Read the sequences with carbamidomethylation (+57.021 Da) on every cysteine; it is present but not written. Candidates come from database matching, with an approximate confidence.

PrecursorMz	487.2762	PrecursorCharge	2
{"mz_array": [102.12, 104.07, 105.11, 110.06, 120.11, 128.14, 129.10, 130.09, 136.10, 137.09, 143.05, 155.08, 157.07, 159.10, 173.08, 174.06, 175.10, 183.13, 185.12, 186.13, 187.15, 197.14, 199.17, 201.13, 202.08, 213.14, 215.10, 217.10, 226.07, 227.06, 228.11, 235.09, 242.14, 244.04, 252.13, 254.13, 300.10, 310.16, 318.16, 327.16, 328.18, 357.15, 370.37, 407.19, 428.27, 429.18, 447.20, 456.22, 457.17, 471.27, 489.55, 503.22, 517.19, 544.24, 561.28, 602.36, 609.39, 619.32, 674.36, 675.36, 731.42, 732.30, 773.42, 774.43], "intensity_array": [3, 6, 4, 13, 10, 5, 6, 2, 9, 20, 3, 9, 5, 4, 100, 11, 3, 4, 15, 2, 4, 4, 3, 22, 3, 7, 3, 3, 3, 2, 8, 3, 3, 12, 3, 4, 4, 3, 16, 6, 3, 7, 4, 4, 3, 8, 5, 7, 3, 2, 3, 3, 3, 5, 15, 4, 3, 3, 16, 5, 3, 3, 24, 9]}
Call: SIVLNEYK(+8.01)
Est. probability: 0.99
Other possibilities: none
Mass error: +0.7 ppm | Bond coverage: 6 of 7 | Organism: Homo sapiens
Fragment matches: 155.08 (y1); 318.16 (y2); 447.20 (y3); 561.28 (y4); 674.36 (y5); 773.42 (y6); 201.13 (b2); 137.09 (y1-H2O); 429.18 (y3-H2O); 544.24 (y4-NH3); 183.13 (b2-H2O); 173.08 (a2); 136.10 (Imm-Y); 675.36 (y5 isotope); 774.43 (y6 isotope)

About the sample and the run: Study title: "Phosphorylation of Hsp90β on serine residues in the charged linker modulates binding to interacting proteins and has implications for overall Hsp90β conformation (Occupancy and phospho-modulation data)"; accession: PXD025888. The analysed material came from Homo sapiens. The data come from Orbitrap Fusion. Expect fragment mass errors of up to 0.5 m/z.